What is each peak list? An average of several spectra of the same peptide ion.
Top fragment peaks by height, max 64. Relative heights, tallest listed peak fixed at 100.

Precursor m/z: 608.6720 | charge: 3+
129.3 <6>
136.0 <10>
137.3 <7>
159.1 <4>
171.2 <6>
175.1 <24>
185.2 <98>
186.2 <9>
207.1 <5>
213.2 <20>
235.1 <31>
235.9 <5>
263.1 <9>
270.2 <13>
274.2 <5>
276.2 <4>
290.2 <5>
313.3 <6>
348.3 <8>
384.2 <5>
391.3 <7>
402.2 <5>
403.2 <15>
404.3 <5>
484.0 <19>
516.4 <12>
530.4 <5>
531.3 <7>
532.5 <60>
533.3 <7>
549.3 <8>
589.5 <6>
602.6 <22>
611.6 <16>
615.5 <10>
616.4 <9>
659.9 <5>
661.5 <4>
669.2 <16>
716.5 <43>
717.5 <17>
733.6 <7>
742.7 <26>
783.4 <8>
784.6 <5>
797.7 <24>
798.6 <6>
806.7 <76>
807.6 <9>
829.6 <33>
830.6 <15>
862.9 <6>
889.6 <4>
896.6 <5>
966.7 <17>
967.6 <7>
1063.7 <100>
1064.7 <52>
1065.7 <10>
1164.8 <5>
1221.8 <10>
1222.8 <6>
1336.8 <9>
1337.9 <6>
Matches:
1. VIGAFDGTPHITVLLDR, high
Chemical formula: C83H134N22O24; Share of listed intensity explained: 77%
Peak assignments: 175.1 (y1); 290.2 (y2); 403.2 (y3); 516.4 (y4); 615.5 (y5); 716.5 (y6); 829.6 (y7); 966.7 (y8); 484.0 (y8++); 1063.7 (y9); 532.5 (y9++); 1164.8 (y10); 1221.8 (y11); 611.6 (y11++); 1336.8 (y12); 669.2 (y12++); 742.7 (y13++); 806.7 (y15++); 862.9 (y16++); 213.2 (b2); 270.2 (b3); 602.6 (y11-H2O++); 797.7 (y15-H2O++); 185.2 (a2); 313.3 (a4); 404.3 (y3 iso1); 717.5 (y6 iso1); 830.6 (y7 iso1); 967.6 (y8 iso1); 1064.7 (y9 iso1); 1222.8 (y11 iso1); 1337.9 (y12 iso1)

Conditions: The sample was obtained from Zea mays. MS2 fragmentation method: HCD. Fragments were measured at unit resolution, so match them within 0.5 m/z.